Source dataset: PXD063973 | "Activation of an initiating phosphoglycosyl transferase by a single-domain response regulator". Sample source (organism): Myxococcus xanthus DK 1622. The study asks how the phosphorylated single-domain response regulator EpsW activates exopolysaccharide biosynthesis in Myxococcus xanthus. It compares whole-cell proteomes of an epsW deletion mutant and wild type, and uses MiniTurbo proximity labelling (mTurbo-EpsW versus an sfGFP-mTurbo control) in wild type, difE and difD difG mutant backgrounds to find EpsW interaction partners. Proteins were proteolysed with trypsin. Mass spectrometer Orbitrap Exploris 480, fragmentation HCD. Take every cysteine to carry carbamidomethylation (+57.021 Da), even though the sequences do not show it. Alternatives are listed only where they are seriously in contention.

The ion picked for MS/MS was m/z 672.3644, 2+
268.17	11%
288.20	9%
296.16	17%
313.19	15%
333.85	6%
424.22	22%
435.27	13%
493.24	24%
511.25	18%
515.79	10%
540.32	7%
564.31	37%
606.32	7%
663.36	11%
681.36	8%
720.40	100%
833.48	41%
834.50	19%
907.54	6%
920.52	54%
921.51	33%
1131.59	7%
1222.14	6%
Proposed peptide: (-17.03)-QLAQSLGVEFLR [high]
Mods: cyclisation to pyroglutamate on the N-terminus
Molecular formula: C61H98N16O18
Matched intensity: 83%
Bond coverage: 8 of 11
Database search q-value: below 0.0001
From protein: ATP-dependent Clp protease, ATP-binding subunit ClpA (clpA, Q1CZL2)
Residues: 517-528
Measured neutral mass: 1342.714 Da
Order not shown by the fragments: Q1-A3, L11-R12
Fragment ions: 268.17 a3, 288.20 y2, 296.16 b3, 313.19 internal-LAQ, 424.22 b4, 435.27 y3, 493.24 b5-18, 511.25 b5, 515.79 y9-18^2+, 564.31 y4, 606.32 b6-18, 663.36 precursor-18^2+, 681.36 b7, 720.40 y6, 833.48 y7, 920.52 y8